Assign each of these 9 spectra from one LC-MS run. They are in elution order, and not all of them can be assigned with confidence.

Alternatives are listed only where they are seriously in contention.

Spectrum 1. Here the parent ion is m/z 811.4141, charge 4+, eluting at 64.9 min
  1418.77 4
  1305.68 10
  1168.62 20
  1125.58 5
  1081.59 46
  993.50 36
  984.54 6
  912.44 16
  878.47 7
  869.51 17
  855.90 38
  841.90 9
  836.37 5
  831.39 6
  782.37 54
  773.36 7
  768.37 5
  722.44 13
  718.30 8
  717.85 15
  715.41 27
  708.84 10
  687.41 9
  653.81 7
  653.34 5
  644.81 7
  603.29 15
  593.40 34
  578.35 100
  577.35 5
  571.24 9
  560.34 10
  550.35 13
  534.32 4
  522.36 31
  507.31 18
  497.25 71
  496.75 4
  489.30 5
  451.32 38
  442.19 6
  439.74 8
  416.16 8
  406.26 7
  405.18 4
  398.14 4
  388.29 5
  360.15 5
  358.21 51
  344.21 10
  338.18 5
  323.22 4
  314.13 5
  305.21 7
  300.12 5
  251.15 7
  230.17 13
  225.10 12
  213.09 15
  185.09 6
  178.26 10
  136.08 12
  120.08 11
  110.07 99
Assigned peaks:
451.32,y1 +K[TMTpro]
522.36,y2 +A
593.40,y3 +A
722.44,y4 +E
869.51,y5 +F
984.54,y6 +D
1081.59,y7 +P
1168.62,y8 +S
1305.68,y9 +H
653.34,y9++
1418.77,y10 +L
406.26,b1 +[TMTpro]-T
507.31,b2 +T
578.35,b3 +A
715.41,b4 +H
358.21,b4++
878.47,b5 +Y
439.74,b5++
993.50,b6 +D
497.25,b6++
603.29,b8++ +PD
653.81,b9++ +T
717.85,b10++ +Q
782.37,b11++ +E
855.90,b12++ +F
912.44,b13++ +I
489.30,b2-H2O
560.34,b3-H2O
644.81,b9-H2O++
708.84,b10-H2O++
773.36,b11-H2O++
550.35,a3
687.41,a4
185.09,internal SP
213.09,internal DP
225.10,internal HS
251.15,internal LH
300.12,internal SPD
314.13,internal PDT
338.18,internal LHS
360.15,internal PDF
405.18,internal QEF
416.16,internal HYD
442.19,internal PDTQ
571.24,internal PDTQE
718.30,internal PDTQEF
110.07,Imm-H
120.08,Imm-F
136.08,Imm-Y
305.21,whole tag
Best match: [TMTpro]-TTAHYDPDTQEFILHSPDFEAAK[TMTpro] with an M+1 precursor
Confidence: 99%
Share of listed intensity explained: 92%
Stretches of unproven order: P7-D8

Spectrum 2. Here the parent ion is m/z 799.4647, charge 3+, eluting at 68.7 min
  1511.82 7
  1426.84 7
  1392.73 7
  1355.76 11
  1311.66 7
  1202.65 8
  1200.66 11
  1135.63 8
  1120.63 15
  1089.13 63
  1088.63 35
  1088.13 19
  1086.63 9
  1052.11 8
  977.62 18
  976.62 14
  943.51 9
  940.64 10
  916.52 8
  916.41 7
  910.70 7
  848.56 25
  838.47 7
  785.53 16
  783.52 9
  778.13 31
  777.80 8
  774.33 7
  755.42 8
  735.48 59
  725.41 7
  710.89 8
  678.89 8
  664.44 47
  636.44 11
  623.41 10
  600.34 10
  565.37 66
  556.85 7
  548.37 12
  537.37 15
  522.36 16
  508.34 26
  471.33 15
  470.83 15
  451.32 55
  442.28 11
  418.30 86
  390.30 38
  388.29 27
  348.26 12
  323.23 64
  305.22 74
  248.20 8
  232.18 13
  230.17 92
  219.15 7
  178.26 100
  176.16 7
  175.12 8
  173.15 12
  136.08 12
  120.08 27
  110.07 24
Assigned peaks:
451.32,y1 +K[TMTpro]
508.34,y2 +G
940.64,y3 +K[TMTpro]
470.83,y3++
418.30,b1 +[TMTpro]-L
565.37,b2 +F
664.44,b3 +V
735.48,b4 +A
848.56,b5 +L
976.62,b6 +Q
1355.76,y7-CH4SO
390.30,a1
537.37,a2
636.44,a3
777.80,parent-CH4SO+++
120.08,Imm-F
305.22,whole tag
471.33,y3++ isotope
778.13,parent-CH4SO+++ isotope
977.62,b6 isotope
Best match: [TMTpro]-LFVALQGC[Carbamidomethyl]M[Oxidation]DK[TMTpro]GK[TMTpro] with an M+1 precursor
Confidence: 99%
Share of listed intensity explained: 46%
Stretches of unproven order: G7-D10

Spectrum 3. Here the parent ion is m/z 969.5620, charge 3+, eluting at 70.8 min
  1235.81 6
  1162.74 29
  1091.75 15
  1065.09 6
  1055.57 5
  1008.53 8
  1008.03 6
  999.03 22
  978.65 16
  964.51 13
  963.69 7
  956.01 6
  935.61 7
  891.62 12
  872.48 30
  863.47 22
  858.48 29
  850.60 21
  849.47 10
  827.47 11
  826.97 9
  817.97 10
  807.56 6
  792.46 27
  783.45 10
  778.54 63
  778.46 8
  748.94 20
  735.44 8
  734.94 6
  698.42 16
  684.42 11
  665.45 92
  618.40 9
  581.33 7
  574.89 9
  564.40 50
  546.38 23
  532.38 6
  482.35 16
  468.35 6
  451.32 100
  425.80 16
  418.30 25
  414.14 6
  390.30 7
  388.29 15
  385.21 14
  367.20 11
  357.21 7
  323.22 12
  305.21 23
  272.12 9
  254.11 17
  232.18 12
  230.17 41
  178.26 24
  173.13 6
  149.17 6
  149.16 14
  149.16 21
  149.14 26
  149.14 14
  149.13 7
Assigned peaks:
451.32,y1 +K[TMTpro]
564.40,y2 +L
665.45,y3 +T
778.54,y4 +I
891.62,y5 +I
978.65,y6 +S
1162.74,y8 +PS
418.30,b1 +[TMTpro]-L
850.60,b2 +K[TMTpro]
425.80,b2++
963.69,b3 +L
482.35,b3++
1091.75,b4 +Q
546.38,b4++
574.89,b5++ +G
1235.81,b6 +S
618.40,b6++
698.42,b7++ +C[Carbamidomethyl]
748.94,b8++ +T
792.46,b9++ +S
872.48,b10++ +C[Carbamidomethyl]
964.51,b12++ +PS
1008.03,b13++ +S
783.45,b9-H2O++
863.47,b10-H2O++
999.03,b13-H2O++
1055.57,b14-H2O++
390.30,a1
254.11,internal PSS-H2O
272.12,internal PSS
385.21,internal PSSI
305.21,whole tag
1008.53,b13++ isotope
Best match: [TMTpro]-LK[TMTpro]LQGSC[Carbamidomethyl]TSC[Carbamidomethyl]PSSIITLK[TMTpro] with an M+1 precursor
Confidence: 99%
Share of listed intensity explained: 67%
Stretches of unproven order: P11-S12

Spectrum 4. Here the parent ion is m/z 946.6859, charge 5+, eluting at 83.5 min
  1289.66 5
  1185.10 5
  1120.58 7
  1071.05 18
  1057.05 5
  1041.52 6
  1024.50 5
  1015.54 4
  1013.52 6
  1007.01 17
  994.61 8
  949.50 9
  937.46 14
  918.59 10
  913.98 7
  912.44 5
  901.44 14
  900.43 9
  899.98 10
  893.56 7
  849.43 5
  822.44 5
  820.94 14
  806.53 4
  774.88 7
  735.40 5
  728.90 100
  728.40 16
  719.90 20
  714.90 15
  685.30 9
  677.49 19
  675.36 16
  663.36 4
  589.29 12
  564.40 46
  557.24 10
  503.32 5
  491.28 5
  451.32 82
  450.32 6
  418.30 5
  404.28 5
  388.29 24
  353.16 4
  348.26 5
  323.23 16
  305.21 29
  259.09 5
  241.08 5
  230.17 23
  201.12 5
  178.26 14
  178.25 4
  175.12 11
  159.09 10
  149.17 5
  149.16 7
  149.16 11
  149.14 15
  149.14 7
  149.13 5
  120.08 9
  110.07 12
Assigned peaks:
451.32,y1 +K[TMTpro]
564.40,y2 +L
677.49,y3 +L
806.53,y4 +E
893.56,y5 +S
994.61,y6 +T
503.32,b2 +[TMTpro]-PT
675.36,b4 +GD
822.44,b5 +F
937.46,b6 +D
1024.50,b7 +S
728.90,b8++ +K[TMTpro]
820.94,b10++ +PS
913.98,b11++ +W
949.50,b12++ +A
1007.01,b13++ +D
1071.05,b14++ +Q
1120.58,b15++ +V
1185.10,b16++ +E
719.90,b8-H2O++
201.12,internal VT
241.08,internal EE-H2O
259.09,internal EE
557.24,internal PSWAD
663.36,internal DDK[TMTpro]
685.30,internal PSWADQ
120.08,Imm-F
159.09,Imm-W
305.21,whole tag
Best match: [TMTpro]-PTGDFDSK[TMTpro]PSWADQVEEEGEDDK[TMTpro]C[Carbamidomethyl]VTSELLK[TMTpro] with an M+1 precursor
Confidence: 99%
Share of listed intensity explained: 61%
Stretches of unproven order: P1-T2, G3-D4, P9-S10, E17-V25

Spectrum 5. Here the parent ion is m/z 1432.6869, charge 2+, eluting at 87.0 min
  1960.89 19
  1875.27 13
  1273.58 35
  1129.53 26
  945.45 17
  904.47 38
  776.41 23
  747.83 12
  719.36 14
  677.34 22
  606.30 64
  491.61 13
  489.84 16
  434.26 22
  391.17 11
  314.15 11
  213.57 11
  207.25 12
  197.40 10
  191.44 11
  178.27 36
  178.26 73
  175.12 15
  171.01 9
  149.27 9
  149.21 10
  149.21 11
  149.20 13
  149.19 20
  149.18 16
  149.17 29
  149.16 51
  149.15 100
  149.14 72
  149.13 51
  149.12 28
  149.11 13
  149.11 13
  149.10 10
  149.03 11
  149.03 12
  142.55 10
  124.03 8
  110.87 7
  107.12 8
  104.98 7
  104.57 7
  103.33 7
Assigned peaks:
175.12,y1 +R
719.36,y5
945.45,y7 +PE
1129.53,y9 +PS
1273.58,y11 +GS
434.26,b1 +[TMTpro]-E
606.30,b3 +GD
677.34,b4 +A
776.41,b5 +V
904.47,b6 +Q
Best match: [TMTpro]-EGDAVQLLC[Carbamidomethyl]QGDGSPSPEYSFFR with an M+1 precursor
Confidence: 90%
Share of listed intensity explained: 26%
Stretches of unproven order: G2-D3, L7-D12, G13-S14, P15-S16, P17-E18, Y19-F22

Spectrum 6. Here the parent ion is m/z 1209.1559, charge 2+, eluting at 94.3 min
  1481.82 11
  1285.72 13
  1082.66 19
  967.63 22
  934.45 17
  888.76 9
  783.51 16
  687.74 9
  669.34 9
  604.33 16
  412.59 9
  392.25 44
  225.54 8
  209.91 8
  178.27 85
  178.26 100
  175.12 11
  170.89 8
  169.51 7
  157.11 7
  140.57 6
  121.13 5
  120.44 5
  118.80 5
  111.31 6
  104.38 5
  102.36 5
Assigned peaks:
175.12,y1 +R
783.51,y7
967.63,y9 +LA
1082.66,y10 +D
392.25,b1 +[TMTpro]-S
604.33,b3 +PD
934.45,b6 +SEN
157.11,y1-H2O
Best match: [TMTpro]-SPDSENVVSDDLAPTLLALR with an M+1 precursor
Confidence: 90%
Share of listed intensity explained: 33%
Stretches of unproven order: P2-D3, S4-N6, V7-D10, L12-A13, P14-L19

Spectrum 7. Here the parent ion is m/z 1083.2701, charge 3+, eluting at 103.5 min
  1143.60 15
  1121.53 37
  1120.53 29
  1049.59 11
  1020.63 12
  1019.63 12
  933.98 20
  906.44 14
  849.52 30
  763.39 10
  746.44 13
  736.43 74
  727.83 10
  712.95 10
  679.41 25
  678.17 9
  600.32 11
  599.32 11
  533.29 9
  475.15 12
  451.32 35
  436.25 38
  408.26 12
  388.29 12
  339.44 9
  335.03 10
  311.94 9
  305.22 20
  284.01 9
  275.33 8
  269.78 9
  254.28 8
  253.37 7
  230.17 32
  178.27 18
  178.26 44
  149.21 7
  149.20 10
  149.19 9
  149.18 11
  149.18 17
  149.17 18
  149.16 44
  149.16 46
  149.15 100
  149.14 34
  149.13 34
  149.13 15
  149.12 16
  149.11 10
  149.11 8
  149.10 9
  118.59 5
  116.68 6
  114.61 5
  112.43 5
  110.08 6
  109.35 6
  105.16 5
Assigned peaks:
451.32,y1 +K[TMTpro]
679.41,y3 +PM
736.43,y4 +G
849.52,y5 +I
1019.63,y7 +GL
436.25,b1 +[TMTpro]-M
599.32,b2 +Y
906.44,b5 +YSG
1120.53,b7 +VD
408.26,a1
746.44,internal DPTK[TMTpro]
305.22,whole tag
600.32,b2 isotope
1020.63,y7 isotope
1121.53,b7 isotope
Best match: [TMTpro]-MYYSGVDPTK[TMTpro]DIFTGLIGPMK[TMTpro] with an M+2 precursor
Confidence: 90%
Share of listed intensity explained: 35%
Stretches of unproven order: Y3-G5, V6-D7, P8-T14, G15-L16, P19-M20

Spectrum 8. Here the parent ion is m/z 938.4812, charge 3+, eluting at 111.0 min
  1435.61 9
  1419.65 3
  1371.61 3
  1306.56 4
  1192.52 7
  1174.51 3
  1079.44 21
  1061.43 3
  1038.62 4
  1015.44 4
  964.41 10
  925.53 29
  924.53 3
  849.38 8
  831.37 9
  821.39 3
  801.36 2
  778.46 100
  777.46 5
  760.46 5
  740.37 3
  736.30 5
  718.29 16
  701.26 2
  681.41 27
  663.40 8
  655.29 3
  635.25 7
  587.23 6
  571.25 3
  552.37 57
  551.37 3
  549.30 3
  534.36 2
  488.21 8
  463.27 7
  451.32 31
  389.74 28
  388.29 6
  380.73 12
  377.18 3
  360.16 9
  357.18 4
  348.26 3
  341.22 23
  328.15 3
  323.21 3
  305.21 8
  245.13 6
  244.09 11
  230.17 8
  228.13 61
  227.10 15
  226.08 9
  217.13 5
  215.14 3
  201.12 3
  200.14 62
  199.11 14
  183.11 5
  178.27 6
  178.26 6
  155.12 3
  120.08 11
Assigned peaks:
451.32,y1 +K[TMTpro]
552.37,y2 +T
681.41,y3 +E
778.46,y4 +P
389.74,y4++
925.53,y5 +F
463.27,y5++
1038.62,y6 +I
228.13,b2 +NI
341.22,b3 +I
1419.65,b12
534.36,y2-H2O
663.40,y3-H2O
760.46,y4-H2O
380.73,y4-H2O++
323.21,b3-H2O
200.14,a2
199.11,internal PE-CO
215.14,internal TI
217.13,internal PF-CO
227.10,internal PE
244.09,internal DQ
245.13,internal PF
328.15,internal PET
357.18,internal LNE
360.16,internal PFD
488.21,internal PFDQ
635.25,internal PFDQM[Oxidation]
736.30,internal PFDQM[Oxidation]T
120.08,Imm-F
305.21,whole tag
Best match: NIIPFDQM[Oxidation]TIDDLNEIFPETK[TMTpro]
Confidence: 80%
Alternative assignments: NIIP[Oxidation]FDQMTIDDLNEIFPETK[TMTpro], 10%
The peaks do not settle the modification site.

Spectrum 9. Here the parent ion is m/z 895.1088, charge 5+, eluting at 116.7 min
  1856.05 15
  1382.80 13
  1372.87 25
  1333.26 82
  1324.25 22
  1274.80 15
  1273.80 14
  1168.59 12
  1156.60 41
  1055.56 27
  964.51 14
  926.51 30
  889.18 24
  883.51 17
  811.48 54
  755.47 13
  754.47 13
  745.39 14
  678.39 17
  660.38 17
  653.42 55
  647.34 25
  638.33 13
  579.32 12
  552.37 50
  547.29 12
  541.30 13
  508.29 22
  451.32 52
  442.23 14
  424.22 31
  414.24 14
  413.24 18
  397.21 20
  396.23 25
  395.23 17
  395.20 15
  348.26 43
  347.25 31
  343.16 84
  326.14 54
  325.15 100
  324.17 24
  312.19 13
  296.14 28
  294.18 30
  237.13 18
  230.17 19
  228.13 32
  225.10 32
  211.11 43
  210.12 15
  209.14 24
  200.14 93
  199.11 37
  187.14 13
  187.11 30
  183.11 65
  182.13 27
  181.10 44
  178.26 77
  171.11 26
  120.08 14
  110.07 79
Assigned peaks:
451.32,y1 +K[TMTpro]
552.37,y2 +T
653.42,y3 +T
754.47,y4 +T
811.48,y5 +G
926.51,y6 +D
1055.56,y7 +E
1156.60,y8 +T
647.34,y9++ +H
1333.26,y22++
889.18,y22+++
1382.80,y23++ +V
228.13,b2 +QV
343.16,b3 +D
442.23,b4 +V
638.33,y9-H2O++
1324.25,y22-H2O++
210.12,b2-H2O
211.11,b2-NH3
325.15,b3-H2O
326.14,b3-NH3
424.22,b4-H2O
964.51,b10-H2O
1168.59,b12-H2O
200.14,a2
414.24,a4
171.11,internal GI
181.10,internal PT-H2O
199.11,internal PT
209.14,internal HV-CO
225.10,internal SH
237.13,internal HV
294.18,internal PTL-H2O
296.14,internal ASH
312.19,internal PTL
324.17,internal SHV
395.20,internal ASHV
413.24,internal PTLT
541.30,internal PTLTGA
110.07,Imm-H
120.08,Imm-F
Best match: QVDVPTLTGAFGILASHVPTLQVLRPGLVVVHTEDGTTTK[TMTpro]
Confidence: 90%
Share of listed intensity explained: 72%
Stretches of unproven order: Q1-V2, P5-H17, P19-V31

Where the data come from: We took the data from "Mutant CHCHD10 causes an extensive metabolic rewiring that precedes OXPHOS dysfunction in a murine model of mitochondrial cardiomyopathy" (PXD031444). The sample material stems from Mus musculus. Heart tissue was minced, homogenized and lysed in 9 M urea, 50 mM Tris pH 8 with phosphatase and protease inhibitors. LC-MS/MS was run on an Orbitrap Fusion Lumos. Recorded for this sample: material: heart. The proteins underwent trypsin digestion. Recorded with HCD fragmentation (instrument: Orbitrap Fusion Lumos).